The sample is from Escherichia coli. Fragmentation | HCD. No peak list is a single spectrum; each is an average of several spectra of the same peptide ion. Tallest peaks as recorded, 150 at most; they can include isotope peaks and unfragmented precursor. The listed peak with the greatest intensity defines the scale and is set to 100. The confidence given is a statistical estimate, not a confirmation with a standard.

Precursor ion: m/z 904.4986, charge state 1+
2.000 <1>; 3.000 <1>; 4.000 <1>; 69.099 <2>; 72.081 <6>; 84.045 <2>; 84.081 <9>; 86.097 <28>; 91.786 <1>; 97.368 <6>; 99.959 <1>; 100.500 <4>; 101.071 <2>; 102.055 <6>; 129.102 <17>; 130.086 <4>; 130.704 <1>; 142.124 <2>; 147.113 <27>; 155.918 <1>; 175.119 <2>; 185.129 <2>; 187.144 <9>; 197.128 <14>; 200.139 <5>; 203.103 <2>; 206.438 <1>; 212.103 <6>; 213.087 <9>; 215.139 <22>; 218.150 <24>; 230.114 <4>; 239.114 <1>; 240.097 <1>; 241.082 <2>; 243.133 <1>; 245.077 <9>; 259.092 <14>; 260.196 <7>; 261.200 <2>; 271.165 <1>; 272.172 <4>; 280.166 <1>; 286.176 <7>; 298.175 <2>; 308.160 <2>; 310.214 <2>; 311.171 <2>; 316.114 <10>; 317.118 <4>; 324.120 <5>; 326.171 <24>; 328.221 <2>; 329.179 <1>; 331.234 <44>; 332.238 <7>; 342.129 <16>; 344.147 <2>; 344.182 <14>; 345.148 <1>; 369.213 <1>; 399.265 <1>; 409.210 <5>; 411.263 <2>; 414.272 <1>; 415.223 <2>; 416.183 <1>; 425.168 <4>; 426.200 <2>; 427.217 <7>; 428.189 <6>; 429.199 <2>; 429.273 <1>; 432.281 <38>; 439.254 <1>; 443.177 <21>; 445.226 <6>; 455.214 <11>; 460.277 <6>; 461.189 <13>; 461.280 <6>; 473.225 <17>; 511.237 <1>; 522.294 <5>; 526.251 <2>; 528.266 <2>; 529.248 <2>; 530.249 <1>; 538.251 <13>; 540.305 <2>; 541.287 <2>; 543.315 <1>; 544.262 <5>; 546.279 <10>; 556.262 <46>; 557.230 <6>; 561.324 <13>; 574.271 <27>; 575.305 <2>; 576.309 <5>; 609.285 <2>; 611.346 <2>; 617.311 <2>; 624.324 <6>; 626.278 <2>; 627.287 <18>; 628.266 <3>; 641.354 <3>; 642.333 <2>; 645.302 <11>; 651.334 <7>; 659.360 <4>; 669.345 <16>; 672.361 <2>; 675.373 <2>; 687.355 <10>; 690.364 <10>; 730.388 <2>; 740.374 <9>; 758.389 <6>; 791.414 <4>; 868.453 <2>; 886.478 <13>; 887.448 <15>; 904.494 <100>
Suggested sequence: ITEETLAK, 99%
Formula: C39H69N9O15
Calculated mass: 903.4913 Da
Matched intensity: 60%
Cleavages seen: 7 of 7
From protein: Glucose-6-phosphate isomerase (pgi, P0A6T1)
Residues: 58-65
Organism: Escherichia coli
Stretches of unproven order: none
Explained peaks:
mz,ion
147.113,y1
218.150,y2
331.234,y3
432.281,y4
561.324,y5
690.364,y6
791.414,y7
215.139,b2
344.182,b3
473.225,b4
574.271,b5
687.355,b6
758.389,b7
129.102,y1-H2O
200.139,y2-H2O
414.272,y4-H2O
543.315,y5-H2O
672.361,y6-H2O
455.214,b4-H2O
556.262,b5-H2O
669.345,b6-H2O
187.144,a2
445.226,a4
546.279,a5
659.360,a6
730.388,a7
904.494,p
185.129,internal-LA
241.082,internal-EE-H2O
259.092,internal-EE
286.176,internal-TLA
415.223,internal-ETLA
461.189,internal-TEET
84.045,Imm-E-H2O
84.081,Imm-K-NH3
86.097,Imm-L/I
102.055,Imm-E
332.238,y3 13C